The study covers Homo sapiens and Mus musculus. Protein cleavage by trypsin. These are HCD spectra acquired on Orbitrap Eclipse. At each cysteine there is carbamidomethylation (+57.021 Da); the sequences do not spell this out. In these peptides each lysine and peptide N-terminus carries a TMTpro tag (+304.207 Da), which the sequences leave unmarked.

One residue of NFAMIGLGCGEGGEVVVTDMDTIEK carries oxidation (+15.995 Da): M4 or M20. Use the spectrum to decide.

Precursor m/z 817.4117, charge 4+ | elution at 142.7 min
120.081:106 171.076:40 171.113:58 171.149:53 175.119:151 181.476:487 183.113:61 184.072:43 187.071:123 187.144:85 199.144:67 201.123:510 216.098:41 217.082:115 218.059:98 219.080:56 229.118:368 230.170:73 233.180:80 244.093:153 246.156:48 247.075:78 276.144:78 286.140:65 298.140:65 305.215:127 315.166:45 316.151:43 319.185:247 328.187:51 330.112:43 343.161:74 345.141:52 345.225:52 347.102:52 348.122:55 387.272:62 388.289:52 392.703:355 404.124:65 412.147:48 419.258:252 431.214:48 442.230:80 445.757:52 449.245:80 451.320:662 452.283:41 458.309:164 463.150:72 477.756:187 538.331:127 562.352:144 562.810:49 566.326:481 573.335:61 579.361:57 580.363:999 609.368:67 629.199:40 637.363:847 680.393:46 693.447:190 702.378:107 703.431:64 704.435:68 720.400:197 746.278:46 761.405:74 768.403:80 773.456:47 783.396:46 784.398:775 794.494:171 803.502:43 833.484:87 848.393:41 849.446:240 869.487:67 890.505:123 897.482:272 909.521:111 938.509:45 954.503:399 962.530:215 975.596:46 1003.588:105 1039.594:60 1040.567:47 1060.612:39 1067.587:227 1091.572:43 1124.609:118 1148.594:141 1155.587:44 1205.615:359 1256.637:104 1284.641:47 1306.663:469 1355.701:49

Take b4+ at 784.398, b5+ at 897.482 and b6+ at 954.503: this evidence fits M4 and not M20. The location is M4: NFAM[Oxidation]IGLGCGEGGEVVVTDMDTIEK.

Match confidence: 99%
Fragment assignments: 580.363 -> y2+, 637.363 -> b3+, 784.398 -> b4+, 451.320 -> y1+, 201.123 -> int. VT, 566.326 -> b2+, 954.503 -> b6+, 229.118 -> int. EV, 897.482 -> b5+, 419.258 -> b1+, 1067.587 -> b7+, 720.400 -> b4-CH4SO+, 693.447 -> y3+, 794.494 -> y4+, 244.093 -> int. GEG, 562.352 -> y2-H2O+, 538.331 -> a2+, 305.215 -> whole tag, 187.071 -> int. GE, 890.505 -> b6-CH4SO+, 1124.609 -> b8+, 217.082 -> int. TD, 909.521 -> y5+, 120.081 -> Imm-F, 1003.588 -> b7-CH4SO+, 1256.637 -> y8+, 218.059 -> int. GC, 833.484 -> b5-CH4SO+, 247.075 -> int. DM, 343.161 -> int. GGEV, 463.150 -> int. TDMD, 869.487 -> a5+, 609.368 -> a3+, 199.144 -> int. VV, 404.124 -> int. GCGE, 298.140 -> int. VTD-H2O, 286.140 -> int. GEV, 183.113 -> int. VT-H2O, 1039.594 -> a7+, 171.113 -> int. IG, 219.080 -> int. AM[Oxidation], 348.122 -> int. TDM, 171.149 -> int. VV-CO, 347.102 -> int. CGE, 328.187 -> int. EVV, 1355.701 -> y9+, 1040.567 -> y6+, 1284.641 -> b9+, 1155.587 -> y7+, 316.151 -> int. VTD, 330.112 -> int. TDM-H2O, 1060.612 -> b8-CH4SO+